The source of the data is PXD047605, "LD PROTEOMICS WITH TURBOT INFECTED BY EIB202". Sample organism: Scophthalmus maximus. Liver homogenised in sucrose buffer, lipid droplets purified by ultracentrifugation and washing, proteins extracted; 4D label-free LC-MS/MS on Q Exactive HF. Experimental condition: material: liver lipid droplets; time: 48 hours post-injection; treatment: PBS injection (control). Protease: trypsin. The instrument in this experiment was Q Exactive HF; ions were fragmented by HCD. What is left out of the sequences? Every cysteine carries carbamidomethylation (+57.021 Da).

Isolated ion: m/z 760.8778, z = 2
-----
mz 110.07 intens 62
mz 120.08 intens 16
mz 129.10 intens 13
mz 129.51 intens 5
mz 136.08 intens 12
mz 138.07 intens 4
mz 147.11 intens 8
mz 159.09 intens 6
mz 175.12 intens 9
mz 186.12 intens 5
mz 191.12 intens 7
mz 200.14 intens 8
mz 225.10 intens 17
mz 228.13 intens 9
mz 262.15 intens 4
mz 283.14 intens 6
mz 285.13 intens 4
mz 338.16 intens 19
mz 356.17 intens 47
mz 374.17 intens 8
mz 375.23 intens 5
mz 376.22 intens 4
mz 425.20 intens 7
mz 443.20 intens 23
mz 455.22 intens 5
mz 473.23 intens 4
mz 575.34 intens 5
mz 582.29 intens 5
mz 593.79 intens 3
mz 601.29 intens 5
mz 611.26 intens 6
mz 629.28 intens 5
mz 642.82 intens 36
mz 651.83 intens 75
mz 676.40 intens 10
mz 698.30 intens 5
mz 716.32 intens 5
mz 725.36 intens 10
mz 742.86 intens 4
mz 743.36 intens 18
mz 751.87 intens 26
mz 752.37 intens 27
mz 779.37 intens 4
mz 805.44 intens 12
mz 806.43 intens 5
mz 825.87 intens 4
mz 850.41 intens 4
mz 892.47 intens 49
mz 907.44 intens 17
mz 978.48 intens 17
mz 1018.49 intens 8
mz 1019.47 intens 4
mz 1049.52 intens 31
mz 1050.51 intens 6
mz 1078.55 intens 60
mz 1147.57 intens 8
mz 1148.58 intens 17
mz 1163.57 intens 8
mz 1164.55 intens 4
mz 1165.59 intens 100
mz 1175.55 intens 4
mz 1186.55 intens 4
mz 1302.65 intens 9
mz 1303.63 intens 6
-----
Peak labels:
175.12,y1 +R
262.15,y2 +S
375.23,y3 +L
575.34,y5 +SI
676.40,y6 +T
805.44,y7 +E
892.47,y8 +S
1078.55,y9 +W
1165.59,y10 +S
1302.65,y11 +H
651.83,y11 2+
725.36,y12 2+ +F
356.17,b3 +AFH
443.20,b4 +S
629.28,b5 +W
716.32,b6 +S
1147.57,y10-H2O
642.82,y11-H2O 2+
338.16,b3-H2O
425.20,b4-H2O
611.26,b5-H2O
698.30,b6-H2O
191.12,a2
601.29,a5
751.87,precursor-H2O 2+
752.37,precursor-NH3 2+
225.10,int. HS
110.07,H immonium
120.08,F immonium
159.09,W immonium
Possible peptides:
#1 AFHSWSETSILSR [0.99]
Mods: none
Chemical formula: C68H101N19O21
Mass error: -0.6 ppm
Share of listed intensity explained: 71%
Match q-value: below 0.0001
Measured neutral mass: 1519.741 Da